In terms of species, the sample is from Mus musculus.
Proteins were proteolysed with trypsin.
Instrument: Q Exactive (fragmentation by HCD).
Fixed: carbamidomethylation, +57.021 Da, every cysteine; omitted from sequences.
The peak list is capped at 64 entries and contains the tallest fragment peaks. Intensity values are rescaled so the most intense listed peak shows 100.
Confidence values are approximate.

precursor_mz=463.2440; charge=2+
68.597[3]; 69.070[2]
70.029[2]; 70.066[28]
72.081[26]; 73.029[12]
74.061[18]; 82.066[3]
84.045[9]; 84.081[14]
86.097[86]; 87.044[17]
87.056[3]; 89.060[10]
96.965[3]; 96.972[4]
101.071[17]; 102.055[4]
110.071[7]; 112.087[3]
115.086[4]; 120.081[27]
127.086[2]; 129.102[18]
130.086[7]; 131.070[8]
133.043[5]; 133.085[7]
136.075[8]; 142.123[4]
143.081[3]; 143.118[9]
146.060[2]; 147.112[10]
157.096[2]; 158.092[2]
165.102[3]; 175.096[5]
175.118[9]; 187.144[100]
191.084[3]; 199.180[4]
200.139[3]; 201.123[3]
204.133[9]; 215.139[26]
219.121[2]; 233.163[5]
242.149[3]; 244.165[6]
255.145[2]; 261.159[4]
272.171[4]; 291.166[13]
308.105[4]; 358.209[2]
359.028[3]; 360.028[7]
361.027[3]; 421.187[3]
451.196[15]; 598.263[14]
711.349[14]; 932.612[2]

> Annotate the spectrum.
74.061 (a1); 84.081 (imm K-NH3); 86.097 (imm L/I); 120.081 (imm F); 129.102 (y1-H2O); 130.086 (y1-NH3); 133.043 (imm C(cam)); 147.112 (y1); 187.144 (a2); 204.133 (y2); 215.139 (b2); 233.163 (internal IF-CO); 261.159 (internal IF); 291.166 (y3); 308.105 (internal FC); 421.187 (internal IFC); 451.196 (y4); 598.263 (y5); 711.349 (y6)

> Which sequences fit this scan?
#1 TLIFCSGK, probability 99%

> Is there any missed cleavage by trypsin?
Zero missed sites.

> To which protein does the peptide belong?
2-oxoadipate dehydrogenase complex component E1 (Dhtkd1, A2ATU0), residues 805 to 812.

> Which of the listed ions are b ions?
b2.